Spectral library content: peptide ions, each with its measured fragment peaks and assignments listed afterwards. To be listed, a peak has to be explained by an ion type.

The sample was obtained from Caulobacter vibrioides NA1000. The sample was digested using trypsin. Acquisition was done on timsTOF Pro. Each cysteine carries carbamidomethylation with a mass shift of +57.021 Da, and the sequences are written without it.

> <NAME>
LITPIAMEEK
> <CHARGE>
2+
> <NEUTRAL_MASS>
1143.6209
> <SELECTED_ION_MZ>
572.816
227.174(5) <b2>
387.191(6) <y3-H2O>
409.205(30) <y7++>
538.353(9) <b5>
542.262(12) <internal PIAME>
564.293(9) <precursor-NH3++>
589.265(8) <y5-H2O>
607.271(40) <y5>
671.303(5) <internal PIAMEE>
720.354(15) <y6>
817.415(100) <y7>
918.454(88) <y8>
1031.551(9) <y9>
Posterior probability: 99%

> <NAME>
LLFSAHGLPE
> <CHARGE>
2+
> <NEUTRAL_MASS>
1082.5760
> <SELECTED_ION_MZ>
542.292
227.102(12) <y2-H2O>
245.112(17) <y2>
308.169(15) <internal HGL>
651.370(6) <b6-H2O>
710.341(11) <y7>
726.396(43) <b7>
811.479(35) <a8>
839.470(26) <b8>
857.416(100) <y8>
970.500(43) <y9>
Posterior probability: 99%

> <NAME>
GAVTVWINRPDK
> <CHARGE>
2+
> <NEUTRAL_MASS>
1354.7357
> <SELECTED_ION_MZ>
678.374
201.121(2) <internal VT>
311.168(7) <b4-H2O>
329.180(4) <b4>
341.182(1) <y3-H2O>
359.191(2) <y3>
410.236(8) <b5-H2O>
414.210(1) <internal WIN>
456.245(2) <y7-NH3++>
464.754(4) <y7++>
515.290(2) <y4>
564.813(13) <y9++>
570.312(2) <internal WINR>
614.342(8) <y10++>
629.332(8) <y5>
669.872(3) <precursor-NH3++>
725.400(1) <y6-NH3>
727.410(1) <b7>
742.421(14) <y6>
911.473(2) <y7-NH3>
928.496(32) <y7>
1027.568(15) <y8>
1128.614(6) <y9>
1209.659(5) <b11>
1355.740(100) <precursor>
Posterior probability: 99%